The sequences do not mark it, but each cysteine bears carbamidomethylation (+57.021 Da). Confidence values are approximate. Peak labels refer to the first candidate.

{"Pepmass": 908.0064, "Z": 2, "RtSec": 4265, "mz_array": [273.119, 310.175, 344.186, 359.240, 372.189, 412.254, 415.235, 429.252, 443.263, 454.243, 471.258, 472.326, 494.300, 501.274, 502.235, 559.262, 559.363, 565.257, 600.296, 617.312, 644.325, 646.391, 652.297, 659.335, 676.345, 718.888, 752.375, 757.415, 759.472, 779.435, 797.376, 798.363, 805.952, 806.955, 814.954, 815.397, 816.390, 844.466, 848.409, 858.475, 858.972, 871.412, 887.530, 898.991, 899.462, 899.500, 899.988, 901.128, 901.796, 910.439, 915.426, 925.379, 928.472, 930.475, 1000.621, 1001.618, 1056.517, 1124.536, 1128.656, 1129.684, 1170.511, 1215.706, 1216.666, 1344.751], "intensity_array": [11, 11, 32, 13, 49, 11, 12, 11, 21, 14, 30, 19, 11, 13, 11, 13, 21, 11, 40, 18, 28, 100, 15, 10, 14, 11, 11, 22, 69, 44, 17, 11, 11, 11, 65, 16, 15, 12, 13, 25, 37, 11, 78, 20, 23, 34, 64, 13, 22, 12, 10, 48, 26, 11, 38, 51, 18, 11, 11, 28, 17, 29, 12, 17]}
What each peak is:
ion	m/z
y3+ +LAR	359.240
y4+ +L	472.326
y5+ +S	559.363
y6+ +S	646.391
y7+ +L	759.472
y8+ +Q	887.530
y9+ +L	1000.621
y10+ +Q	1128.656
y11+ +S	1215.706
y12+ +E	1344.751
y15++ +QGV	814.954
y16++ +S	858.475
b4+	372.189
b5+ +V	471.258
b6+ +E	600.296
b8+ +SQ	815.397
b9+ +L	928.472
b10+ +Q	1056.517
y15-H2O++	805.952
b8-H2O+	797.376
b8-NH3+	798.363
a5+	443.263
p-H2O++	898.991
p-NH3++	899.500
internal SQG	273.119
y16++ isotope	858.972
Possible peptides:
  VSQGVESQLQLSSLLAR | 99%
Modifications: none | Elemental formula: C77H135N23O27 | Calculated monoisotopic mass: 1813.9898 Da | Precursor error: +4.7 ppm | Cleavages seen: 13 of 16 | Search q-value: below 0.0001

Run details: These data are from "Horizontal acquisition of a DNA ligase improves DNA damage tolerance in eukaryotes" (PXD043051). The sample was obtained from Adineta vaga. Sample details: material: whole animal soluble protein extract. The peptides come from proteins digested with trypsin. Source instrument: timsTOF Pro.